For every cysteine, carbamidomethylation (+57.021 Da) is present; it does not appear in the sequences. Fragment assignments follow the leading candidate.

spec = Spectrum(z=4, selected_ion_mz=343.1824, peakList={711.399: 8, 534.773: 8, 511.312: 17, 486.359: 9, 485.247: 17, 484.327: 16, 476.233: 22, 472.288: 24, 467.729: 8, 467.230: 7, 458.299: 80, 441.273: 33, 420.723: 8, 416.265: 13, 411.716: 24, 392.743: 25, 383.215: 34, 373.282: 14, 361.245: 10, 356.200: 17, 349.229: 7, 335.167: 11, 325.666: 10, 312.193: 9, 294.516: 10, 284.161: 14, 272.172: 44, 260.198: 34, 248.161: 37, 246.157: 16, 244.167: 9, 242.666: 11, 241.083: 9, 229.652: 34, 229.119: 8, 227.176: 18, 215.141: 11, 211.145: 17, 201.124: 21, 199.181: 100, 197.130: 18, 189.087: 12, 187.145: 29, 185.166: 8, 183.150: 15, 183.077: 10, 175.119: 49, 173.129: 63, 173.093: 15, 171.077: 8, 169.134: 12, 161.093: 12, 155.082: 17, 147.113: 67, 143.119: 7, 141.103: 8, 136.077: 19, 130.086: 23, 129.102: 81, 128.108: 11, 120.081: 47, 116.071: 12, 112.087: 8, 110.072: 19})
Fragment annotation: 175.119 y1 +R, 246.157 y2 +A, 383.215 y3 +H, 511.312 y4 +K, 711.399 y6 +AE, 356.200 y6^2+, 420.723 y7^2+ +E, 485.247 y8^2+ +E, 534.773 y9^2+ +V, 189.087 b2 +TS, 411.716 y7-H2O^2+, 476.233 y8-H2O^2+, 171.077 b2-H2O, 284.161 b3-H2O, 161.093 a2, 110.072 Imm-H, 112.087 Imm-R-NH3
Top hit: TSLVEEAEKHAR, 99%
Formula: C57H96N18O21 | Calculated monoisotopic mass: 1368.6997 Da | Mass error: +0.5 ppm | Matched intensity: 21% | Bond coverage: 9 of 11 | From protein: Laminin subunit alpha-3 (LAMA3, Q16787) | Location: 2136-2147 | Order taken from the database: T1-S2, A7-E8

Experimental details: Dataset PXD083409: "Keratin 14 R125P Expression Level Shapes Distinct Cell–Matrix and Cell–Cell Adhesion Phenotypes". Species sampled: Homo sapiens. Recorded for this sample: material: integrin adhesion complexes from keratinocytes; time: 72 h culture; extract: DTBP-crosslinked integrin adhesion complex isolation, in-gel trypsin digestion. The digestion used trypsin. Acquisition was done on Q Exactive HF.